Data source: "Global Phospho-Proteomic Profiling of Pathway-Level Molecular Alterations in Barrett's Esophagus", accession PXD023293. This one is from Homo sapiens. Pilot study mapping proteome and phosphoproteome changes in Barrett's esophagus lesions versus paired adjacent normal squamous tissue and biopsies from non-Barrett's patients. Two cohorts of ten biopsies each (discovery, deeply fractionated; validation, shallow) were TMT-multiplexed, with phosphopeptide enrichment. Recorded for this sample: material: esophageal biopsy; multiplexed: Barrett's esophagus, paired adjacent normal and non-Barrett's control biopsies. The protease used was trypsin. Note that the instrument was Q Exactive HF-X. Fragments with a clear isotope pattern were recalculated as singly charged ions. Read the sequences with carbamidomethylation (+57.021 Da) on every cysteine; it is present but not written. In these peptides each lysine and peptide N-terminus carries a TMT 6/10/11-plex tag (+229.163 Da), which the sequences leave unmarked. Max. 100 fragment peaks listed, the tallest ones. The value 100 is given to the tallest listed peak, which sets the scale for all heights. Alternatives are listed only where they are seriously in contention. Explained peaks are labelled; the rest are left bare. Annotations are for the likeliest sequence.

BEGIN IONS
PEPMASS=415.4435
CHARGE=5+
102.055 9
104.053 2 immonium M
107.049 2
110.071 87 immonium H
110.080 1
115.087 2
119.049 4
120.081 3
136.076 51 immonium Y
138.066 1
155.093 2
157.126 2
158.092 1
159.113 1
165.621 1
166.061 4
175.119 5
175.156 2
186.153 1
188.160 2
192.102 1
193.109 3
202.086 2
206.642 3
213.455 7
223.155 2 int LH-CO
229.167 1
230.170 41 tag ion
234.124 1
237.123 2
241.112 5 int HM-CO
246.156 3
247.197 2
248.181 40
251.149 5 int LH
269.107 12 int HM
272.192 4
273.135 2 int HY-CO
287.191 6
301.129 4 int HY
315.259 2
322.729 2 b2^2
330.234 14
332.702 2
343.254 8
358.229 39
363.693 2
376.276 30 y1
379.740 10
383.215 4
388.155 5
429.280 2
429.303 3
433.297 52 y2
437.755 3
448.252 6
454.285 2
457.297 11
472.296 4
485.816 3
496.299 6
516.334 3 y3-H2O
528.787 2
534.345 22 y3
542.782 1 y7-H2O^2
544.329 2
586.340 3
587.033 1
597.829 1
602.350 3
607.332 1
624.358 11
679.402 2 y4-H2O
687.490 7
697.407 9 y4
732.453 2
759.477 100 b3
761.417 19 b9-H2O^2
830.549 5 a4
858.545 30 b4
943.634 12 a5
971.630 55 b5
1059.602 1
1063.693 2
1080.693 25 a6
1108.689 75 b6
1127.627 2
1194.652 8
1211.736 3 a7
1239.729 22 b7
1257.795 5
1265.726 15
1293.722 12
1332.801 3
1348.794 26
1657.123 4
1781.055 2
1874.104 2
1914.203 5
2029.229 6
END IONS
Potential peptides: {"KGDVLHMHYTGK": "95%"}
Formula: C85[13C]12H156N21[15N]3O23S
Theoretical neutral mass: 2072.1810 Da
Precursor error: +0.1 ppm
Explained intensity: 64%
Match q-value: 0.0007
From protein: Peptidyl-prolyl cis-trans isomerase FKBP2 (FKBP2, P26885)
Position in protein: 48-59
Stretches of unproven order: K1-G2